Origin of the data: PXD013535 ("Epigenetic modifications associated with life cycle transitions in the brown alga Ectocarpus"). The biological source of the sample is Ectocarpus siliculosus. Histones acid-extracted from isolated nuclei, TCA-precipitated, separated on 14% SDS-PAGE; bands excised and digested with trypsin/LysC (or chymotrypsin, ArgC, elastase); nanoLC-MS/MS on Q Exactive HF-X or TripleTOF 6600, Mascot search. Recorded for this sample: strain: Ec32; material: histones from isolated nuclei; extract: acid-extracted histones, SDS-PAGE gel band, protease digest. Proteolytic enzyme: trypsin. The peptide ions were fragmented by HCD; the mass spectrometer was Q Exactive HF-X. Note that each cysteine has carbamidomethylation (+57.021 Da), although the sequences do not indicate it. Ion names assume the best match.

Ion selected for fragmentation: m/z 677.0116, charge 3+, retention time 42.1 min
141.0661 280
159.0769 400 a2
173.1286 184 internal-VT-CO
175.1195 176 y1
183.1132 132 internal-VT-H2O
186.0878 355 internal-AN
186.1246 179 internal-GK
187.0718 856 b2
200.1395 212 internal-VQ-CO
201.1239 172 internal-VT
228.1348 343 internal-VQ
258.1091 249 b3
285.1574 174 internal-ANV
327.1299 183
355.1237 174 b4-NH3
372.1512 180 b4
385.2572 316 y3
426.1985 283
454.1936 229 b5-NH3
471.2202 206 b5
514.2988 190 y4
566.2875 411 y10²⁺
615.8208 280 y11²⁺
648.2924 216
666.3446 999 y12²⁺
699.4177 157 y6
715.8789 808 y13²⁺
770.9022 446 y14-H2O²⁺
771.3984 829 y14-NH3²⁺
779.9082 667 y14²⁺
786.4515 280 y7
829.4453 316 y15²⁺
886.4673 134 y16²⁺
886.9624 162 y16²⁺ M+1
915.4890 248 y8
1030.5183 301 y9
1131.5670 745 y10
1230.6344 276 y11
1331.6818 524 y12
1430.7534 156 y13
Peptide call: GEANVQVTVTDESGKEPIR
Estimated confidence: 0.99
Molecular formula: C84H141N25O33 | Monoisotopic mass: 2028.0124 Da | Explained intensity: 93% | Source protein: DUF4442 domain-containing protein (Esi_0068_0064, D7FSZ6) | Residues whose order the peaks leave open: G1-E2, G14-K15, P17-I18